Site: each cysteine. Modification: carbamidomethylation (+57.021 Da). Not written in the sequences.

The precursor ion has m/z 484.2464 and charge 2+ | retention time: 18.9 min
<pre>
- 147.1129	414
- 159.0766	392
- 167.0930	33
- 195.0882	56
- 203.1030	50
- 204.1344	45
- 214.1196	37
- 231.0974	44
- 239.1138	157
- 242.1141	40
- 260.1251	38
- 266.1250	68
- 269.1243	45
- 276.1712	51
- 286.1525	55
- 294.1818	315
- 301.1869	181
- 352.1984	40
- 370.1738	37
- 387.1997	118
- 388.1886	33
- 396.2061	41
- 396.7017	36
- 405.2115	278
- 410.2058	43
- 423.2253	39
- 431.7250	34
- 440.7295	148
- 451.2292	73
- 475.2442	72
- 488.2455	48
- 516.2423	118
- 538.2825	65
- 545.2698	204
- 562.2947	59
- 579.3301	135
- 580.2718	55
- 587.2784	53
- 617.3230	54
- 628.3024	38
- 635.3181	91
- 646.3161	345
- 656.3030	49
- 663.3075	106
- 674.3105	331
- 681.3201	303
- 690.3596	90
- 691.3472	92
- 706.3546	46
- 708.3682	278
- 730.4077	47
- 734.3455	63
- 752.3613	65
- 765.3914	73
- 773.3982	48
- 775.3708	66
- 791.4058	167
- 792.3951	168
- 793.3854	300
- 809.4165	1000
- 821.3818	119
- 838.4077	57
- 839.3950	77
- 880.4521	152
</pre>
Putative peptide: SATEREFK (prob. 99%)
Elemental formula: C41H66N12O15
Monoisotopic mass: 966.4771 Da
Precursor error: +1.2 ppm
From protein: ADP/ATP translocase (SLC25A5, F7BIR2)
Protein positions: 195-202
Species: Equus caballus
Fragment ions: 809.42 (y6), 147.11 (y1), 159.08 (b2), 646.32 (a6), 674.31 (b6), 294.18 (y2), 793.39 (a7), 708.37 (y5), 405.21 (y6++), 545.27 (b5), 792.40 (y6-NH3), 791.41 (y6-H2O), 880.45 (y7), 440.73 (y7++), 579.33 (y4), 821.38 (b7), 516.24 (int. TERE), 387.20 (int. TER), 691.35 (y5-NH3), 690.36 (y5-H2O), 475.24 (precursor-H2O++), 562.29 (y4-NH3), 286.15 (int. ER), 276.17 (y2-H2O), 203.10 (int. TE-CO), 656.30 (b6-H2O), 231.10 (int. TE), 396.21 (y6-H2O++), 242.11 (b3-H2O), 423.23 (y3), 260.13 (b3), 396.70 (y6-NH3++), 431.73 (y7-H2O++)

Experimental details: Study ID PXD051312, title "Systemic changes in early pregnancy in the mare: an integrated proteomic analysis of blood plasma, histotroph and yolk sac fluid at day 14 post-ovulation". Sample source (organism): Equus caballus. Protease for the digest: trypsin. The peptide ions were fragmented by HCD.